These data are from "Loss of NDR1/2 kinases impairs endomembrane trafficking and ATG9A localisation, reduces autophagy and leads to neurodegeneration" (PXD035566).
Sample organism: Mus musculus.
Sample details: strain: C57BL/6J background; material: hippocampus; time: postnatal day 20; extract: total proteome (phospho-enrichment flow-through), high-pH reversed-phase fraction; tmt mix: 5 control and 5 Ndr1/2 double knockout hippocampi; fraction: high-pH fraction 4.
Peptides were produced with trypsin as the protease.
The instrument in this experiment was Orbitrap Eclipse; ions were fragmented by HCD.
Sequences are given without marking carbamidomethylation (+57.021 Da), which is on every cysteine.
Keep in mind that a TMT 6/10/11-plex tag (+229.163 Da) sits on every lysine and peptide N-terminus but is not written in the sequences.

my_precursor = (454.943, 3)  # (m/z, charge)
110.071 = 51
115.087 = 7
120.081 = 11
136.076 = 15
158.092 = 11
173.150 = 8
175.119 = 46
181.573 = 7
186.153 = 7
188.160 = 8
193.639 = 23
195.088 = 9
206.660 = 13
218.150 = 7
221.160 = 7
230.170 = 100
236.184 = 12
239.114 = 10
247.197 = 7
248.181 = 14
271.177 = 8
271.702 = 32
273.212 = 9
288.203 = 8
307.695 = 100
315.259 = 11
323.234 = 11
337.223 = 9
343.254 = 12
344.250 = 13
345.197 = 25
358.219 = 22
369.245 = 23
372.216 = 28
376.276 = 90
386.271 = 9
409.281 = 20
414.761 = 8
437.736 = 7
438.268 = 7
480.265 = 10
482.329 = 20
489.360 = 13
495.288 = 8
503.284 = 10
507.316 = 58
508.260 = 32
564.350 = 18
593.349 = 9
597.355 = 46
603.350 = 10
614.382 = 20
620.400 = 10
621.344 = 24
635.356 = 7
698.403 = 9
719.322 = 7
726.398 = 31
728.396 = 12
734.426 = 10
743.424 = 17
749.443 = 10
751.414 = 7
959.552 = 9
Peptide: RIDEIMK
Confidence in the match: likely, 80%
Next best: RLDELMK (unlikely, 20%)
Precursor neutral mass: 1361.807 Da
What each peak is, assuming the first: 193.639 [b1++], 230.170 [intact tag], 307.695 [b3++], 372.216 [b4++], 376.276 [y1], 386.271 [b1], 482.329 [b2-NH3], 507.316 [y2], 597.355 [b3-NH3], 614.382 [b3], 620.400 [y3], 726.398 [b4-NH3], 743.424 [b4], 749.443 [y4], 959.552 [y6-H2O]